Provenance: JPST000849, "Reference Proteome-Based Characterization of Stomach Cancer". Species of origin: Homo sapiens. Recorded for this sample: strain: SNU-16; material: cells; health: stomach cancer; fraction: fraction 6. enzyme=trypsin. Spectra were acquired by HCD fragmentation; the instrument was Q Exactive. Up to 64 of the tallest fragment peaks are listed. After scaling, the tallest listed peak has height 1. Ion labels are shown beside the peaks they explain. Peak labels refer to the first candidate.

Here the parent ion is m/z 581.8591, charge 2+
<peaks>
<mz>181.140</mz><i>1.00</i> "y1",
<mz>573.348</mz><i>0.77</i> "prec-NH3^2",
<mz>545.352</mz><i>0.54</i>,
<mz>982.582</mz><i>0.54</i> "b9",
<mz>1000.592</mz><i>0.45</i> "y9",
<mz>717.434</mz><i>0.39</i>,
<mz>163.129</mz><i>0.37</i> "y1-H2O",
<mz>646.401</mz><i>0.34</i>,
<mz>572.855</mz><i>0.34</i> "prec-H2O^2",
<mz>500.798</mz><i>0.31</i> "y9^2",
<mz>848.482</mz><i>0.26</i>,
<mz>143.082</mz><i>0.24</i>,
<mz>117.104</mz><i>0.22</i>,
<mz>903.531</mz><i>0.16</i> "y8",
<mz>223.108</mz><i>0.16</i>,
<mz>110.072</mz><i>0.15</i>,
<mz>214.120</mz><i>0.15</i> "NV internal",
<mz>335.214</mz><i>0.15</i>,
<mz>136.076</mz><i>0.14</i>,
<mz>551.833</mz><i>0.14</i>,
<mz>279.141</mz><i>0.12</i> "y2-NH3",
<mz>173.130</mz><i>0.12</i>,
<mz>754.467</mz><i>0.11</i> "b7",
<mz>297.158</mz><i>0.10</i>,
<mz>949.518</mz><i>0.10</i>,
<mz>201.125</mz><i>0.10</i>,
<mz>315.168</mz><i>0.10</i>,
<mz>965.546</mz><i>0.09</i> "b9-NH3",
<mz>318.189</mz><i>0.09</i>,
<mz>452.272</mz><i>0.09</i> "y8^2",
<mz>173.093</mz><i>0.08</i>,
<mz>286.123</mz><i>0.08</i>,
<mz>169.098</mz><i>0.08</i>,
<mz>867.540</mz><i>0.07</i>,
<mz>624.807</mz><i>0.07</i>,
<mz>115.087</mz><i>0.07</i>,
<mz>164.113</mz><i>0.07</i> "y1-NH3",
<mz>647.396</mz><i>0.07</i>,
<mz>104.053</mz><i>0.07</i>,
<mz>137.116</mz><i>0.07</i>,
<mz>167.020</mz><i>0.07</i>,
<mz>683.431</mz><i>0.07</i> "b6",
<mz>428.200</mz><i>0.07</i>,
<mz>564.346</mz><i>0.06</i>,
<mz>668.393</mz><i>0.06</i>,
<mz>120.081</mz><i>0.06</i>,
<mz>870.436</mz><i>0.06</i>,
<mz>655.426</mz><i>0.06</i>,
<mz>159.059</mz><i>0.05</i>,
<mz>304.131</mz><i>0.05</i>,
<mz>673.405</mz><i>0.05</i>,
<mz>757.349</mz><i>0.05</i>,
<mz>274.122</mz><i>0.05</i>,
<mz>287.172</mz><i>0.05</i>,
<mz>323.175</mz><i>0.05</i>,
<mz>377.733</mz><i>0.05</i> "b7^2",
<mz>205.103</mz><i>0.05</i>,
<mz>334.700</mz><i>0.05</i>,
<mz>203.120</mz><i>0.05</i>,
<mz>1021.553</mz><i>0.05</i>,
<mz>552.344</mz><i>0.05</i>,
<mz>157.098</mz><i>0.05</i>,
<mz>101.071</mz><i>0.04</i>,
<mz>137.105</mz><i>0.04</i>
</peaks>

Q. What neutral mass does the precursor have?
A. A neutral mass of 1161.704 Da follows from (m/z − 1.00728) × 2.

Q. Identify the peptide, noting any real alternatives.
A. R[Label:13C(6)]PPINVAIDR[Label:13C(6)]
Estimated probability: 0.99